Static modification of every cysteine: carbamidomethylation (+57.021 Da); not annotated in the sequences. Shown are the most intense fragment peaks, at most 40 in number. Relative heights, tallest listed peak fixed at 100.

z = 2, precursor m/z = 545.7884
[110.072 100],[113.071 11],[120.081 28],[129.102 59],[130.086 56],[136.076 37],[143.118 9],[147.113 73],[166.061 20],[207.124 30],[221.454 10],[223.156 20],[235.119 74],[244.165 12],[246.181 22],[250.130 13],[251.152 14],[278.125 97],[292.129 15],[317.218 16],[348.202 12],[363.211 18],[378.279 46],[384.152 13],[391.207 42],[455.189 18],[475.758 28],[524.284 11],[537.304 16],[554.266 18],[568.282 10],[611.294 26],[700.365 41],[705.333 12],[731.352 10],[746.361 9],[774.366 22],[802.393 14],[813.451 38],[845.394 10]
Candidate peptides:
  (carb)-PHIYGYAVK - very high, 99%
Formula: C52H75N13O13 | Calculated monoisotopic mass: 1089.5607 Da | Precursor mass error: +1.4 ppm | Protein's organism: Homo sapiens | Residues the ladder does not order: none
Fragment annotation:
[110.072 100] [imm(H)],[113.071 11] [a1],[120.081 28] [?],[129.102 59] [y1-H2O],[130.086 56] [y1-NH3],[136.076 37] [imm(Y)],[143.118 9] [?],[147.113 73] [y1],[166.061 20] [?],[207.124 30] [?],[221.454 10] [?],[223.156 20] [HI-CO internal],[235.119 74] [?],[244.165 12] [?],[246.181 22] [y2],[250.130 13] [a2],[251.152 14] [HI internal],[278.125 97] [b2],[292.129 15] [GYA internal],[317.218 16] [y3],[348.202 12] [?],[363.211 18] [a3],[378.279 46] [?],[384.152 13] [YGY internal],[391.207 42] [b3],[455.189 18] [YGYA internal],[475.758 28] [y8²⁺],[524.284 11] [?],[537.304 16] [y5],[554.266 18] [b4],[568.282 10] [?],[611.294 26] [b5],[700.365 41] [y6],[705.333 12] [?],[731.352 10] [?],[746.361 9] [?],[774.366 22] [?],[802.393 14] [?],[813.451 38] [y7],[845.394 10] [b7]

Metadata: Organism of origin: Homo sapiens. The sample: material: liver tissue; method: LC-MS/MS, Q Exactive HF. Peptides were produced with trypsin as the protease. Fragmentation | HCD.